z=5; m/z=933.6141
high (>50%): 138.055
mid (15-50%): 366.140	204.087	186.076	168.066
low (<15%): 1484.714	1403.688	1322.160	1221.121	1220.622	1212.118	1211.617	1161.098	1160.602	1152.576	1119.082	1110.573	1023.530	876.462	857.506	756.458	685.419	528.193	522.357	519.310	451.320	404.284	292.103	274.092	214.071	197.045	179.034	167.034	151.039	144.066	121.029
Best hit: (tmtpro)-VDLEDFENNTAYAK(tmtpro), glycosylated (about 2426 Da of glycan, composition uncertain), taking the precursor as the M+1 isotope peak
Certainty: probable
Assigned peaks: 138.06 HexNAc fragment; 144.07 HexNAc fragment; 168.07 HexNAc-2H2O; 186.08 HexNAc-H2O; 204.09 HexNAc; 366.14 HexHexNAc; 404.28 b1; 451.32 y1; 519.31 b2; 522.36 y2; 528.19 Hex2HexNAc; 685.42 y3; 756.46 y4; 857.51 y5; 876.46 b5; 1023.53 b6; 1119.08 Y0^2+; 1152.58 b7; 1220.62 Y1^2+; 1221.12 Y1^2+ isotope; 1322.16 Y2^2+

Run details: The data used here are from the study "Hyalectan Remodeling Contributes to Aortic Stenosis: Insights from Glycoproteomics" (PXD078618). The biological material was derived from Homo sapiens. The sample: material: aortic valve leaflet; extract: guanidine HCl extract, glycopeptide enriched (HILIC-Z); multiplexed groups: control valve, noncalcified and calcified regions of diseased valve, pooled reference. Proteolytic enzyme: trypsin. Instrument: Orbitrap Ascend, HCD.